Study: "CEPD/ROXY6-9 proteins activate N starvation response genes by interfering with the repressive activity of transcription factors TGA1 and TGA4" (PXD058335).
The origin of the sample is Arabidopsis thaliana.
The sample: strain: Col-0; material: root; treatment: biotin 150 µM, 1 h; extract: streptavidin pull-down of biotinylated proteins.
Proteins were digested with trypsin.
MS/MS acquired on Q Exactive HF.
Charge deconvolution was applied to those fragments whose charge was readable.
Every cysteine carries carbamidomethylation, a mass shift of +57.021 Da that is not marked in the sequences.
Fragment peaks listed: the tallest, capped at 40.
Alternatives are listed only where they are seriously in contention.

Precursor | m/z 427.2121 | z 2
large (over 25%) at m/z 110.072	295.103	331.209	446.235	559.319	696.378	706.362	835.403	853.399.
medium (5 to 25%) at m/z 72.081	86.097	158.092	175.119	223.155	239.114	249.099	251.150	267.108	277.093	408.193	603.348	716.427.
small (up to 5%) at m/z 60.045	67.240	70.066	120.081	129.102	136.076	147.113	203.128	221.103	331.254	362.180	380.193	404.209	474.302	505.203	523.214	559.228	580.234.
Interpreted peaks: 70.066 -> Imm-P, 72.081 -> Imm-V, 120.081 -> Imm-F, 136.076 -> Imm-Y, 158.092 -> y1-NH3, 175.119 -> y1, 331.209 -> y3, 380.193 -> a3, 408.193 -> b3, 446.235 -> y4, 505.203 -> b4-H2O, 523.214 -> b4, 580.234 -> b5
Suggested sequence: YFPDGVR (fairly high)
Modifications: none | Error: -3.9 ppm | Matched intensity: 20% | Bonds covered: 4 of 6 | Measured neutral mass: 852.410 Da | Residues whose order the peaks leave open: Y1-P3